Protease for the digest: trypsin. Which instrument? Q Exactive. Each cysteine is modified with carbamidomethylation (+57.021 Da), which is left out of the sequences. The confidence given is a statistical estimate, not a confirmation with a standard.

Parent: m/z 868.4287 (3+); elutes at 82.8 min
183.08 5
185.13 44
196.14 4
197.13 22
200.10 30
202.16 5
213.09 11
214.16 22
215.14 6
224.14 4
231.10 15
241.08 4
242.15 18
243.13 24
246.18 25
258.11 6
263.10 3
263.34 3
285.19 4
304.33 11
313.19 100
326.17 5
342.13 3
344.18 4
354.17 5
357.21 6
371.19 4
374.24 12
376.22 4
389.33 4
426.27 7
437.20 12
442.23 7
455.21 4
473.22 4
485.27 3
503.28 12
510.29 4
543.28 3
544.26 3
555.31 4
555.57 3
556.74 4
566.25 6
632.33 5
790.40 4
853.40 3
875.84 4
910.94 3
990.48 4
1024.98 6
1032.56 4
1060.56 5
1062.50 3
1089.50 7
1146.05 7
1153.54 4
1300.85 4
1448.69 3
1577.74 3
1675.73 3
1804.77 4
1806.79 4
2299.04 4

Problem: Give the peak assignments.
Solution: [(246.18, "y2 +VK"), (374.24, "y3 +Q"), (503.28, "y4 +E"), (632.33, "y5 +E"), (790.40, "y7 +SA"), (990.48, "y9 +AE"), (853.40, "y15 2+"), (1024.98, "y18 2+ +TEL"), (1089.50, "y19 2+ +E"), (1146.05, "y20 2+ +L"), (185.13, "b2 +IA"), (313.19, "b3 +Q"), (426.27, "b4 +L"), (555.31, "b5 +E"), (357.21, "y3-NH3"), (485.27, "y4-H2O"), (285.19, "a3"), (200.10, "internal AQ"), (213.09, "internal ET-H2O"), (214.16, "internal QL-CO"), (215.14, "internal LE-CO"), (231.10, "internal ET"), (242.15, "internal QL"), (243.13, "internal LE"), (258.11, "internal EQ"), (326.17, "internal LET-H2O"), (344.18, "internal LET"), (371.19, "internal QLE"), (442.23, "internal AQLE"), (473.22, "internal LETE")]

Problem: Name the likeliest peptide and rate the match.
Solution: IAQLETELEETEARAESAEEQVK
Confidence: confident

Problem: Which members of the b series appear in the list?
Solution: b2, b3, b4 and b5.

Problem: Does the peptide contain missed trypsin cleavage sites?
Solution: The number of missed sites is 1: after R14.

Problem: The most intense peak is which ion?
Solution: At m/z 313.19: b3, corresponding to the first 3 residues (IAQ), charge 1+.

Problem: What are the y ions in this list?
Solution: y2, y3, y4, y5, y7, y9, y15, y18, y19 and y20.